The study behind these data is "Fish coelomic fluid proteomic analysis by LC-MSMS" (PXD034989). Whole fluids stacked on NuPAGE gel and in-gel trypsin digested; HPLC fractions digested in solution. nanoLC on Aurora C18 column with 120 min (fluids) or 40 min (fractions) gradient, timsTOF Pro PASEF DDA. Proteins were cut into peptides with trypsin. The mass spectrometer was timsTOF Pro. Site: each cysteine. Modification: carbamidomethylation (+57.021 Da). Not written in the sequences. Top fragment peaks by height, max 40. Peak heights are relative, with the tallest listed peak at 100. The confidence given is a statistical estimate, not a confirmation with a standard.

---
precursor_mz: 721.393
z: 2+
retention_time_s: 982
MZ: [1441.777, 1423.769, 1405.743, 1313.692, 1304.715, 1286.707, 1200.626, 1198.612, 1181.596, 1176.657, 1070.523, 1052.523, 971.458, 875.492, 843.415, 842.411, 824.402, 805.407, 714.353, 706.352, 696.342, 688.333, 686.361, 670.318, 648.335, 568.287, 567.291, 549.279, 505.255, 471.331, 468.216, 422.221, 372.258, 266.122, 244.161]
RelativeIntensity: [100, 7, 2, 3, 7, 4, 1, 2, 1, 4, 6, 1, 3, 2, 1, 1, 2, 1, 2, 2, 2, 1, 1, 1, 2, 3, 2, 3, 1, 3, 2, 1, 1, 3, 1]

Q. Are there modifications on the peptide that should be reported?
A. No, none.

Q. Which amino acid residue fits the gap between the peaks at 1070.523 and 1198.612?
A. A difference of 128.089 is observed; it matches lysine (K), residue mass 128.095.

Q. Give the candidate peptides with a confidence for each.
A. {"HQTTVFQEVKPK": 0.99}

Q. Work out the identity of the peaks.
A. y2 (244.161), b2 (266.122), y3 (372.258), b4 (468.216), y4 (471.331), b5-H2O (549.279), b5 (567.291), b11++ (648.335), a6 (686.361), b6-H2O (696.342), b6 (714.353), b7-H2O (824.402), b7 (842.411), b7 isotope (843.415), y7 (875.492), b8 (971.458), b9-H2O (1052.523), b9 (1070.523), y10 (1176.657), b10-NH3 (1181.596), b10 (1198.612), y11-H2O (1286.707), y11 (1304.715), precursor (1441.777)

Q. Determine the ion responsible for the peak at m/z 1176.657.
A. What appears at m/z 1176.657 is y10, namely the last 10 residues (TTVFQEVKPK), charge 1+.